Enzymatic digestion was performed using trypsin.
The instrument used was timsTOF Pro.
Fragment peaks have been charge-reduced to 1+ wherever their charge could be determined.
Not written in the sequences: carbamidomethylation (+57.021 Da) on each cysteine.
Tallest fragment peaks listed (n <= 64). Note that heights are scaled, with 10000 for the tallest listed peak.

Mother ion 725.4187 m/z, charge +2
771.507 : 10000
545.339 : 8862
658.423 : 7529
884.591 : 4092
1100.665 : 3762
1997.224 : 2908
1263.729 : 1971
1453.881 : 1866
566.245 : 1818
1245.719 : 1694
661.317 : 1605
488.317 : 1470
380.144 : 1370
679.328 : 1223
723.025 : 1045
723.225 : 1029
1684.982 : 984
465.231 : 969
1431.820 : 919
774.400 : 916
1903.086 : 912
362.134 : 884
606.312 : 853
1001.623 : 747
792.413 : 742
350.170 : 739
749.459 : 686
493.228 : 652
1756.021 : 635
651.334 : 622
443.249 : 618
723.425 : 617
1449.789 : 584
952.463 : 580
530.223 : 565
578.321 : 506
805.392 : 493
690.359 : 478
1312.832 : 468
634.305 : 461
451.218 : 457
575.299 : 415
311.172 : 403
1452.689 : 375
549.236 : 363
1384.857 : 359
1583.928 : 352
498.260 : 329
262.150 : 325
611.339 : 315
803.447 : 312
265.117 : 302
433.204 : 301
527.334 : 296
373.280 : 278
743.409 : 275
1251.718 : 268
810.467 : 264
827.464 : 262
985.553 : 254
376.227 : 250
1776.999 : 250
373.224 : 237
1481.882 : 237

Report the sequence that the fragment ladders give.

Since the precursor at m/z 725.4187 has charge 2+, its neutral mass is 1448.823 Da.

The y ladder begins at 19.018 (water plus a proton) and is read from the C-terminus:
y2 262.150: +243.132 = maybe D + K, or R + S; order not shown
y4 488.317: +226.167 = maybe L/I + L/I
y5 545.339: +57.022 = G
y6 658.423: +113.084 = L/I
y7 771.507: +113.084 = L/I
y8 884.591: +113.084 = L/I
y10 1100.665: +216.074 = maybe D + T, or E + S; order not shown
y11 1263.729: +163.064 = Y
Gap between the last y ion and the whole peptide (MH+): 186.10 = maybe S + V; order not shown

For the b series, read from the N-terminus and start from a proton (1.007):
b(n) 350.170: +349.163 = residues not identified by this step
b(n) 451.218: +101.048 = T
b(n) 566.245: +115.027 = D
b(n) 679.328: +113.083 = L/I
b(n) 792.413: +113.085 = L/I

These singly charged ions give only part of the sequence: [gap 186.10]YTDLLLG[gap 226.167][gap 243.132]. L stands for leucine or isoleucine, which have the same mass.

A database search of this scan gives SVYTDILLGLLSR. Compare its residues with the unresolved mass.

Gap 186.10 -> SV (186.100)
Gap 226.167 -> LL (226.168)
Gap 243.132 -> SR (243.133)
The whole peptide comes to 1448.824 Da, against 1448.823 measured.

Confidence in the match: 99%
Marked peaks:
ion	m/z
y2	262.15
y4	488.32
y5	545.34
y6	658.42
y7	771.51
y8	884.59
y10	1100.67
y11	1263.73
b3	350.17
b4	451.22
b5	566.25
b6	679.33
b7	792.41
y5-H2O	527.33
y11-H2O	1245.72
b4-H2O	433.20
b6-H2O	661.32
b7-H2O	774.40
a6	651.33
int YT	265.12
int YTD-H2O	362.13
int YTD	380.14
int TDIL	443.25
int YTDI	493.23